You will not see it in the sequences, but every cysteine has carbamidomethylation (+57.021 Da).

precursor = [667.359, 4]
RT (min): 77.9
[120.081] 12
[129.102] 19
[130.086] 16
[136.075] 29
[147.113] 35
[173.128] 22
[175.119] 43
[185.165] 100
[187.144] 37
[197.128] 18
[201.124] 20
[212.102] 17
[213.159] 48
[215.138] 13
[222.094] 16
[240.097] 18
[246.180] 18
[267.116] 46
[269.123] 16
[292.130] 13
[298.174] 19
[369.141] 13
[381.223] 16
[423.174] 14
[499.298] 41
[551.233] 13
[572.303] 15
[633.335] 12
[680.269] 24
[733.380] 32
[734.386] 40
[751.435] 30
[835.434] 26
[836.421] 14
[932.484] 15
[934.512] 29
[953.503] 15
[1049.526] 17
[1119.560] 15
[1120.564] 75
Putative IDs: {"MYQQEVTITAPNGLHTRPAAQLVK": "probable"}
Modified residues: none
Chemical formula: C117H192N34O35S
Theoretical neutral mass: 2665.4010 Da
Bonds covered: 6 of 23
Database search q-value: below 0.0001
Species: Proteus mirabilis
Precursor neutral mass: 2665.407 Da
Order not fixed by the main ion series: M1-Q3, V6-A10, P11-L22
Ion assignments: 267.116 a2; 147.113 y1; 751.435 y14++; 136.075 Imm-Y; 680.269 b5; 129.102 y1-H2O; 246.180 y2; 130.086 y1-NH3; 269.123 int PNG; 423.174 b3; 551.233 b4

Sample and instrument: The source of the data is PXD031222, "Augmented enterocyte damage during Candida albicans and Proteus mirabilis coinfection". The study covers Candida albicans and Proteus mirabilis HI4320. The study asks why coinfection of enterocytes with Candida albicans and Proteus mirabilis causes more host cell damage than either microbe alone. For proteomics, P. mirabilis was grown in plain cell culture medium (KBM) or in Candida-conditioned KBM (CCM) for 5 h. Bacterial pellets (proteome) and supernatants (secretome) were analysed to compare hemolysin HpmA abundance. The sample: strain: HI4320; medium: KBM cell culture medium; treatment: none (unconditioned medium); time: 5 h. Protein cleavage by trypsin. Instrument of acquisition: Q Exactive HF.